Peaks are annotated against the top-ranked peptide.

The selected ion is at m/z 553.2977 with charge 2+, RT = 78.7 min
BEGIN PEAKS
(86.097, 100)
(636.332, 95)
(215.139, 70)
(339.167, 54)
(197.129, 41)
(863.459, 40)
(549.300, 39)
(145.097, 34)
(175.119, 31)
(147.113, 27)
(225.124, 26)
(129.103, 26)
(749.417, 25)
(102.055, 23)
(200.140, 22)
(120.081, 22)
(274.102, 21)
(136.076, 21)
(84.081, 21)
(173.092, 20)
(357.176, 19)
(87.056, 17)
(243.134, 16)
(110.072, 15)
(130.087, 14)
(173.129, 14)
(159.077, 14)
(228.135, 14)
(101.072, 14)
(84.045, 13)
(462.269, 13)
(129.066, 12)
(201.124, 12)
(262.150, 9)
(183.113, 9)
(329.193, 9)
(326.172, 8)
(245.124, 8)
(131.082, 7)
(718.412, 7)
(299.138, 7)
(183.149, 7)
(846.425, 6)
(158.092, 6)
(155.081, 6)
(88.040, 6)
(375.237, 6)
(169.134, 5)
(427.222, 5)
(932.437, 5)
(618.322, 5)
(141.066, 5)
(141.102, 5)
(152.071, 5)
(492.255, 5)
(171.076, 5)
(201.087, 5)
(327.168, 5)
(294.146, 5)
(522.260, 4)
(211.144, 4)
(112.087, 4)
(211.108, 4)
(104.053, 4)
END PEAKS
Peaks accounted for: 175.119 y1 +R | 262.150 y2 +S | 375.237 y3 +L | 462.269 y4 +S | 549.300 y5 +S | 636.332 y6 +S | 749.417 y7 +L | 863.459 y8 +N | 243.134 b2 +EL | 357.176 b3 +N | 158.092 y1-NH3 | 245.124 y2-NH3 | 618.322 y6-H2O | 846.425 y8-NH3 | 225.124 b2-H2O | 339.167 b3-H2O | 102.055 a1 | 215.139 a2 | 173.129 internal-LS-CO | 183.113 internal-LS-H2O | 200.140 internal-LN-CO | 201.124 internal-LS | 228.135 internal-LN | 84.045 Imm-E-H2O | 86.097 Imm-L/I | 87.056 Imm-N | 112.087 Imm-R-NH3
Suggested sequence: ELNLSSSLSR
Conf.: confident, 99%
PTMs: none
Molecular formula: C45H80N14O18
Explained intensity: 62%
Backbone bonds with an ion: 8 of 9
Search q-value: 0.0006
Protein match: Uncharacterized protein (C18B2.3, Q18074)
Residues: 210-219
Protein's organism: Caenorhabditis elegans
Neutral mass: 1104.581 Da
Residues the ladder does not order: E1-L2

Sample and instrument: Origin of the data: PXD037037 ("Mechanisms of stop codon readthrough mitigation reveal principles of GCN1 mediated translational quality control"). Species listed for the study: Caenorhabditis elegans and Homo sapiens. enzyme=trypsin. MS instrument: Q Exactive HF | fragmentation: HCD.